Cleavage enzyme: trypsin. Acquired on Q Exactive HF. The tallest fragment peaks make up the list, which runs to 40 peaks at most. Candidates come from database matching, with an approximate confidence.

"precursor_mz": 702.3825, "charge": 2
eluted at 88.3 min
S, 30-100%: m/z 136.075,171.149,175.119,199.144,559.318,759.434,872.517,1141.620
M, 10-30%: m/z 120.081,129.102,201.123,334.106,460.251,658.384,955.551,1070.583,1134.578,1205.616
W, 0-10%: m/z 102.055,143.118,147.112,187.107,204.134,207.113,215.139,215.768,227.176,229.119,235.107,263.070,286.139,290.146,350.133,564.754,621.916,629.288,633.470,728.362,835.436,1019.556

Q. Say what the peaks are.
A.
175.119  y1 +R
290.146  y2 +D
460.251  y4 +GI
559.318  y5 +V
658.384  y6 +V
759.434  y7 +T
872.517  y8 +L
1019.556  y9 +M[+15.9949]
1134.578  y10 +D
1205.616  y11 +A
199.144  b2 +VV
955.551  y9-CH4SO
1070.583  y10-CH4SO
1141.620  y11-CH4SO
728.362  b7-H2O
171.149  a2
201.123  int(TV)
215.139  int(LT)
229.119  int(ID)
263.070  int(DM[+15.9949])
286.139  int(VAD)
334.106  int(ADM[+15.9949])

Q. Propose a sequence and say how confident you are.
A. VVADM[+15.9949]LTVVGIDR
Confidence: 99%

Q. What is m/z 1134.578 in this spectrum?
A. The signal at m/z 1134.578 is annotated y10: the last 10 residues (DMLTVVGIDR), charge 1+.